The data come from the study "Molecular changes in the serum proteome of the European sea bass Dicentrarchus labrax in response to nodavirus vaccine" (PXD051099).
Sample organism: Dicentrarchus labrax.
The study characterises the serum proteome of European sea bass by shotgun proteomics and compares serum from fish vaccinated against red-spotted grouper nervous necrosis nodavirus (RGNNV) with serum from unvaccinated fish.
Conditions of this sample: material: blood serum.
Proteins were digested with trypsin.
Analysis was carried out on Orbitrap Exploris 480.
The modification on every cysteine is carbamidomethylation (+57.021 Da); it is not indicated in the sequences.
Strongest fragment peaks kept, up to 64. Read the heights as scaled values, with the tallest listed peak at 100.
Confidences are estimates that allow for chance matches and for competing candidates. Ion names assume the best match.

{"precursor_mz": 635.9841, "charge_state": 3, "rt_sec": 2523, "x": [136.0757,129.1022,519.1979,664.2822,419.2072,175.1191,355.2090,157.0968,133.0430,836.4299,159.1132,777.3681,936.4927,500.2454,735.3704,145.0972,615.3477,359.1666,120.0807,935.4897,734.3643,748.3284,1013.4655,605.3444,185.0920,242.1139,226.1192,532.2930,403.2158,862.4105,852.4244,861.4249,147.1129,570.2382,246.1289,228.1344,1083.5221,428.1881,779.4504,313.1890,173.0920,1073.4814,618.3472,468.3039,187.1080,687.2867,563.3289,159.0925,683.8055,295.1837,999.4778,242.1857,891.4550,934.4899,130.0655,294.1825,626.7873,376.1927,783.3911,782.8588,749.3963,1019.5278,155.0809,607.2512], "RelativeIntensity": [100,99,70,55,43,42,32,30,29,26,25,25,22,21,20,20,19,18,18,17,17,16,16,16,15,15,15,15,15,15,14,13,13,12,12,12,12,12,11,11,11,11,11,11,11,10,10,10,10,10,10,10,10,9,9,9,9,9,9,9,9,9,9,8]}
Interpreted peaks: 175.1191 -> y1 | 749.3963 -> y6 | 836.4299 -> y7 | 999.4778 -> y8 | 500.2454 -> y8++ | 783.3911 -> y13++ | 861.4249 -> y15++ | 185.0920 -> b2 | 242.1139 -> b3 | 852.4244 -> y15-H2O++ | 157.0968 -> a2 | 136.0757 -> immonium Y | 159.0925 -> immonium W
Candidate peptides:
- SPGVLKDGH(+15.99)YSWSSTLR (35%)